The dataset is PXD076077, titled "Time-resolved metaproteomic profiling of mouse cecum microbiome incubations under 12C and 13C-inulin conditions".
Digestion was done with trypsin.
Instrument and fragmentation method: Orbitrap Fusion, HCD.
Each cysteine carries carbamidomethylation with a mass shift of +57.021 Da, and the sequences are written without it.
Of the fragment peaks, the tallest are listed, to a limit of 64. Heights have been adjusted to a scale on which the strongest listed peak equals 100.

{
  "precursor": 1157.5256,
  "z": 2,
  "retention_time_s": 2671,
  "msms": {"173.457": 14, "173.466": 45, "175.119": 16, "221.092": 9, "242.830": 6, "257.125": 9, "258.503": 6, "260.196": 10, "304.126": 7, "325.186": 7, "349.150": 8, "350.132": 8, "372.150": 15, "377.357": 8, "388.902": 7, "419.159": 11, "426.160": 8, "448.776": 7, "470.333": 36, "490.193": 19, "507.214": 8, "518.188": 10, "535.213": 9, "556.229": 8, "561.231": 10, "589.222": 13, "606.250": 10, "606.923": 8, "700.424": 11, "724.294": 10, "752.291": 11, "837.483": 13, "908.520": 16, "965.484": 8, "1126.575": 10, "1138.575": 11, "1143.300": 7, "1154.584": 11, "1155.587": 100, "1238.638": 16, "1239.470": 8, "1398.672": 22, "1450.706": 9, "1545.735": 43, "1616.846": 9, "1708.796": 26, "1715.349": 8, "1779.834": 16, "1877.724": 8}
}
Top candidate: YGENAAYFCTNDAHTEPLLK
How sure: 0.99
Runners-up: none
Modified residues: only the fixed ones
Elemental formula: C102H148N26O34S
Monoisotopic mass: 2313.0372 Da
Neutral mass: 2313.037 Da
Assigned peaks:
221.092 → b2
257.125 → int NAA
260.196 → y2
350.132 → b3
372.150 → int GENA
470.333 → y4
518.188 → b5-NH3
535.213 → b5
589.222 → b6-NH3
606.250 → b6
700.424 → y6
752.291 → b7-NH3
837.483 → y7
908.520 → y8
1238.638 → y11
1398.672 → y12
1545.735 → y13
1708.796 → y14
1779.834 → y15